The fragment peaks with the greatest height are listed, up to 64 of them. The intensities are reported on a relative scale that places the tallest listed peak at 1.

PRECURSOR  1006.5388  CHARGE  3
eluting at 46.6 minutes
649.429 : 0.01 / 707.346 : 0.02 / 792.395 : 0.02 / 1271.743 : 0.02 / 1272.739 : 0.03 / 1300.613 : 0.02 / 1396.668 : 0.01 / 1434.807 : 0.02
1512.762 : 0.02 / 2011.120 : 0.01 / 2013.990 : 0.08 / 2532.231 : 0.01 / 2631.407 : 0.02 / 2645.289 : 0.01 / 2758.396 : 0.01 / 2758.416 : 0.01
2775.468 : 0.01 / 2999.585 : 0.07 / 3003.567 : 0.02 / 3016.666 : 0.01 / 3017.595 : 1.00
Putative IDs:
- ELGSPSQKSDDGVLVAYPNPAKDYLIIK: 90%
Modifications: none
Formula: C136H217N33O44
Precursor error: +6.2 ppm
Explained intensity: 87%
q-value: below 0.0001
Neutral mass: 3016.595 Da
Marked peaks:
649.429 : 0.01 = y5 / 707.346 : 0.02 = b14++ / 792.395 : 0.02 = b16++ / 1271.743 : 0.02 = y11 / 1272.739 : 0.03 = y11 M+1 / 1300.613 : 0.02 = b13 / 1396.668 : 0.01 = b14-NH3 / 1434.807 : 0.02 = y12
1512.762 : 0.02 = b15 / 2011.120 : 0.01 = unknown / 2013.990 : 0.08 = unknown / 2532.231 : 0.01 = b24 / 2631.407 : 0.02 = y24 / 2645.289 : 0.01 = b25 / 2758.396 : 0.01 = b26 / 2758.416 : 0.01 = y26-NH3
2775.468 : 0.01 = y26 / 2999.585 : 0.07 = unknown / 3003.567 : 0.02 = unknown / 3016.666 : 0.01 = unknown / 3017.595 : 1.00 = prec

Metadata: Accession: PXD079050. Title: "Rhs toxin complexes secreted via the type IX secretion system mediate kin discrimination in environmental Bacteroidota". Species of origin: Chryseobacterium nematophagum. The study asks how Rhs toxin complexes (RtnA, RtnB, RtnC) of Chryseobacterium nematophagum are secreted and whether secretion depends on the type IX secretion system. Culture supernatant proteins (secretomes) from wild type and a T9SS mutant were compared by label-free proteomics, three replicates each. Sample details: material: culture supernatant (secreted proteins); genotype: wild type; time: overnight culture; extract: TCA precipitation. Digestion of the proteins employed trypsin. Spectra from timsTOF HT.